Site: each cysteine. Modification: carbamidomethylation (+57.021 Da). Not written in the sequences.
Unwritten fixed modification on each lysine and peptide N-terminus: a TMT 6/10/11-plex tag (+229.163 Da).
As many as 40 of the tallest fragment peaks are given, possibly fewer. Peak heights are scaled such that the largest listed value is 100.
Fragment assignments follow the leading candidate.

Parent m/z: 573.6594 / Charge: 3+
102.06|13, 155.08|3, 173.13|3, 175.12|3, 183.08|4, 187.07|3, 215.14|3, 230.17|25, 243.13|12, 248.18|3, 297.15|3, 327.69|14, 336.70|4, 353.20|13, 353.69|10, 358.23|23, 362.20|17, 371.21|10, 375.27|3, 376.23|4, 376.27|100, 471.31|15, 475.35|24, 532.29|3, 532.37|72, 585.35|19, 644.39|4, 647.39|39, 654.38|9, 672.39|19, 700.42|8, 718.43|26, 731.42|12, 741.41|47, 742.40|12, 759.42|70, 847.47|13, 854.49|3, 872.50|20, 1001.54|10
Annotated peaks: 102.06 [imm. E], 187.07 [AD internal], 215.14 [LE-CO internal], 230.17 [cleaved tag], 243.13 [LE internal], 358.23 [b1+], 376.27 [y1+], 471.31 [b2+], 475.35 [y2+], 532.37 [y3+], 585.35 [b3+], 644.39 [a4+], 647.39 [y4+], 654.38 [b4-H2O+], 672.39 [b4+], 700.42 [y5-H2O+], 718.43 [y5+], 731.42 [a5+], 741.41 [b5-H2O+], 742.40 [b5-NH3+], 759.42 [b5+], 847.47 [y6+], 854.49 [b6-H2O+], 872.50 [b6+], 1001.54 [b7+]
Peptide: QLNSSLEADGVK
ID confidence: 99%
PTMs: only the fixed ones; Molecular formula: C68[13C]8H129N17[15N]2O25; Calculated monoisotopic mass: 1717.9616 Da; Precursor mass error: -3.0 ppm; Share of listed intensity explained: 86%; Measured neutral mass: 1717.956 Da

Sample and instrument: Material from Qipengyuania flava was analysed. The study asks how the cold-seep bacterium Erythrobacter flavus 21-3, which lacks the Sox complex, oxidises thiosulfate and makes zero-valent sulfur. TMT proteomics compared cells grown in 2216E medium with or without 40 mM thiosulfate, harvested at 18 h and 36 h, in three biological replicates. Candidate genes were then tested with knockout mutants. Proteolysis was carried out with trypsin. Spectra were acquired by HCD fragmentation; the instrument was Q Exactive Plus.